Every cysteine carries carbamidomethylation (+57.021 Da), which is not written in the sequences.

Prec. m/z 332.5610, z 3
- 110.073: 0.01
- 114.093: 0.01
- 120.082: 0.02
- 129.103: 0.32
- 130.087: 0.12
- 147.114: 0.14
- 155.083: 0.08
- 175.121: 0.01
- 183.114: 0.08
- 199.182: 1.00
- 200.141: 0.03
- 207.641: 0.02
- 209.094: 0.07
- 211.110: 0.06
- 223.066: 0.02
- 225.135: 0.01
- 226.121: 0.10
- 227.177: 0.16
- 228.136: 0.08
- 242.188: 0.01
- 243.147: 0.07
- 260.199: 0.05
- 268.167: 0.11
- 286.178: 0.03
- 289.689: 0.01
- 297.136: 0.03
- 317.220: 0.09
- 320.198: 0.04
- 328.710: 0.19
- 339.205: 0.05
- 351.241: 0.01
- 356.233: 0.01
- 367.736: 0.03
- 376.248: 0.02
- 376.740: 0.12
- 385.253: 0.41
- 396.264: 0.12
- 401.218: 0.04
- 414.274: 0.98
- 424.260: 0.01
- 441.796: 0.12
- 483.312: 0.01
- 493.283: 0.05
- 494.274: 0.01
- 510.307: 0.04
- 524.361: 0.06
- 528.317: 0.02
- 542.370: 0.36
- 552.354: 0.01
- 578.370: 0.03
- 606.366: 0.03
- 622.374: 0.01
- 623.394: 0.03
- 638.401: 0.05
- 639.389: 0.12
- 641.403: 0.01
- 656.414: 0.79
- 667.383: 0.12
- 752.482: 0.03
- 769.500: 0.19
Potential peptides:
#1 LILNKPGLK (prob. 0.99)
Theoretical neutral mass: 994.6539 Da; Explained intensity: 83%; Bond coverage: 8 of 8; Observed mass: 994.661 Da; Residues whose order the peaks leave open: none
Labelled peaks:
y1	147.114
y2	260.199
y3	317.220
y4	414.274
y4²⁺	207.641
y5	542.370
y6	656.414
y6²⁺	328.710
y7	769.500
y7²⁺	385.253
y8²⁺	441.796
b2	227.177
y1-H2O	129.103
y1-NH3	130.087
y2-H2O	242.188
y4-H2O	396.264
y6-NH3	639.389
y6-NH3²⁺	320.198
y7-NH3²⁺	376.740
a2	199.182
internal PG	155.083
internal LN-CO	200.141
internal LN	228.136
internal NK	243.147
internal PGL	268.167
internal LNK	356.233

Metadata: Sample organism: Homo sapiens. How were the ions fragmented? By HCD.